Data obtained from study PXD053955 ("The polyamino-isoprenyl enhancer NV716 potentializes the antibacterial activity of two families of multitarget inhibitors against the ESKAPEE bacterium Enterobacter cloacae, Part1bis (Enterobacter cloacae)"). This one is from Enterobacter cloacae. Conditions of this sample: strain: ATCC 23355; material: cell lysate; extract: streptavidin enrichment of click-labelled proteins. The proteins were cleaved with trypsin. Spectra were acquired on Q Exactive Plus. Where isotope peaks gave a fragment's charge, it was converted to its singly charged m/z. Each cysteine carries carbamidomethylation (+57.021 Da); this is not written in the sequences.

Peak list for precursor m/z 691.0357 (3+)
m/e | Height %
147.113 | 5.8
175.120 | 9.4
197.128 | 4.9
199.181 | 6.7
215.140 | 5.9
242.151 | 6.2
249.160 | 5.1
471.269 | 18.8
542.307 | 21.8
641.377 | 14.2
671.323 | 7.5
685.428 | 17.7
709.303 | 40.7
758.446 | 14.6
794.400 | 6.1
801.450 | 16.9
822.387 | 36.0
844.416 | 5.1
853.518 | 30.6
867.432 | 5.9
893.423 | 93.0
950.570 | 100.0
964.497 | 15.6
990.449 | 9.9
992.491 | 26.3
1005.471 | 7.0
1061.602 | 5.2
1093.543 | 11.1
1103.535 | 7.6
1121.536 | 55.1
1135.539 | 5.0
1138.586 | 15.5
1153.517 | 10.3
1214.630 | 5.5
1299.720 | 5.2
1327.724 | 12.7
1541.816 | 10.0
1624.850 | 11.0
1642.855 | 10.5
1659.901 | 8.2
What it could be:
* [Formyl]-TGNRHDLAVEPPAPTVLQK, probability 0.25
* T[Formyl]GNRHDLAVEPPAPTVLQK, probability 0.10
The doubt is over which residue is modified.
Neutral mass: 2070.085 Da
Marked peaks, taking the likeliest candidate:
147.113,y1
685.428,y6
853.518,y8
950.570,y9
709.303,b6
822.387,b7
893.423,b8
992.491,b9
1121.536,b10
1061.602,y10-H2O
1103.535,b10-H2O
964.497,a9
1093.543,a10
242.151,internal-LQ